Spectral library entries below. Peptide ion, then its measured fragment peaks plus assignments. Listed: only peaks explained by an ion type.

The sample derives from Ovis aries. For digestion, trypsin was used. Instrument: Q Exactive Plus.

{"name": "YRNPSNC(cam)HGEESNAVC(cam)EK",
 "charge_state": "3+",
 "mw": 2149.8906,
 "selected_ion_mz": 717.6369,
 "mz": [258.145, 276.154, 320.171, 434.214, 436.186, 543.728, 544.227, 606.291, 608.258, 672.767, 732.338, 764.302, 773.309, 800.318, 807.367, 808.830, 858.365, 864.378, 892.371, 1029.440, 1065.456, 1122.472],
 "intensity": [486, 336, 244, 349, 1000, 225, 229, 308, 325, 212, 443, 376, 350, 208, 307, 839, 215, 603, 809, 320, 215, 657],
 "ann": ["y2-H2O+", "y2+", "b2+", "b3+", "y3+", "b9++", "b9++ 13C", "y5+", "b10++", "b11++", "b6+", "b13-H2O++", "b13++", "b14-NH3++", "y7+", "b14++", "b15++", "a7+", "b7+", "b8+", "y9+", "y10+"]}
Confidence: high